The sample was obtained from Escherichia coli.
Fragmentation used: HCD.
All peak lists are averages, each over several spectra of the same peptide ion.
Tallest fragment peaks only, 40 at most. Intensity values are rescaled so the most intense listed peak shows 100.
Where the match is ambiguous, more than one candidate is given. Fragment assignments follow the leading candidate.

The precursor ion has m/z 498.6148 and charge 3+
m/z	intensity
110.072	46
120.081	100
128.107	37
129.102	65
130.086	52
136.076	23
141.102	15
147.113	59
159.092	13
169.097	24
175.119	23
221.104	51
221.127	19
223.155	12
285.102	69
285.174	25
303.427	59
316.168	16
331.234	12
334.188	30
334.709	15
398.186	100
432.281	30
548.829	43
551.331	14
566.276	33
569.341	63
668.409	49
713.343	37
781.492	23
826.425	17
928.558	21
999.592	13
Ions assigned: 147.113 -> y1, 331.234 -> y3, 432.281 -> y4, 569.341 -> y5, 285.174 -> y5 2+, 668.409 -> y6, 334.709 -> y6 2+, 781.492 -> y7, 928.558 -> y8, 999.592 -> y9, 548.829 -> y10 2+, 285.102 -> b2, 398.186 -> b3, 566.276 -> b5, 713.343 -> b6, 826.425 -> b7, 129.102 -> y1-H2O, 130.086 -> y1-NH3, 551.331 -> y5-H2O, 221.104 -> b2-CH4SO, 334.188 -> b3-CH4SO, 141.102 -> internal-PA-CO, 169.097 -> internal-PA, 316.168 -> internal-PAF, 110.072 -> immonium H, 120.081 -> immonium F
Sequence: M[Oxidation]HIPAFLVHTALK (almost certain, 99%)
Modified residues: oxidation on M1 | Elemental formula: C70H112N18O16S | Calculated mass: 1492.8224 Da | Share of listed intensity explained: 85% | Cleavages seen: 10 of 12 | Source protein: Uncharacterized protein YaiW (yaiW, P77562) | Protein's organism: Escherichia coli | Residues whose order the peaks leave open: M1-H2, A11-L12